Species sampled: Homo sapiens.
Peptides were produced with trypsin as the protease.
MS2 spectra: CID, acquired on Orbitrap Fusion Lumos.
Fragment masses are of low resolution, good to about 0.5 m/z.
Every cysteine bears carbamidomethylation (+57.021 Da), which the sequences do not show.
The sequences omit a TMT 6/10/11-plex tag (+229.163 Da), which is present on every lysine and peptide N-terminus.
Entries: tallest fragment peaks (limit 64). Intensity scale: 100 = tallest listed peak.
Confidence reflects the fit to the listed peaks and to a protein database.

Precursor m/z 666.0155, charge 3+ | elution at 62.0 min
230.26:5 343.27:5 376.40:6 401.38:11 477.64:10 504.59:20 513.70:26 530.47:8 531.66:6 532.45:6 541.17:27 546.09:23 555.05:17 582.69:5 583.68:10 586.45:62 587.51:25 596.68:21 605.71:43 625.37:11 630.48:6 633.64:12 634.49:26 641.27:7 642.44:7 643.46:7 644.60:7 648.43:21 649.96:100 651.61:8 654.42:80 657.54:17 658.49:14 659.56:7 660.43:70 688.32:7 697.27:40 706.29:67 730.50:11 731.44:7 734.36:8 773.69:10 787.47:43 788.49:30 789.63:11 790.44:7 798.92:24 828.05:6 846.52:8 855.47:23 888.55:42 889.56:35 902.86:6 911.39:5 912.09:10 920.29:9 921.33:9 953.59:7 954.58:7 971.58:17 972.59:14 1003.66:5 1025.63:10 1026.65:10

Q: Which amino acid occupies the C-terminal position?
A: Arginine [R].

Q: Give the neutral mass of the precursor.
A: Multiplying (m/z − 1.00728) by 3 gives a neutral mass of 1995.025 Da.

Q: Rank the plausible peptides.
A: LGADGSGPSHTEQELLR
ID confidence: 99%
Also possible: none

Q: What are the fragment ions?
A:
401.38: y3
530.47: y4
658.49: y5
888.55: y7
1025.63: y8
513.70: y8 2+
706.29: y13 2+
343.27: b1
586.45: b4
643.46: b5
730.50: b6
971.58: b9
555.05: b10 2+
953.59: b9-H2O
605.71: y10 2+ or b11 2+
787.47: y6 or b7
660.43: parent-H2O 3+
587.51: b4 isotope
659.56: y5 isotope

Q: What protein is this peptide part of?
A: Meiosis regulator and mRNA stability factor 1 (MARF1, Q9Y4F3), residues 1599 to 1615.

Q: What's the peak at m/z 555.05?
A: It is b10 2+ at m/z 555.05: the first 10 residues (LGADGSGPSH), charge 2+.

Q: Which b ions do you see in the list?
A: b1, b4, b5, b6, b9 and b10.

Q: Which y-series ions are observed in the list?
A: y3, y4, y5, y7, y8 and y13.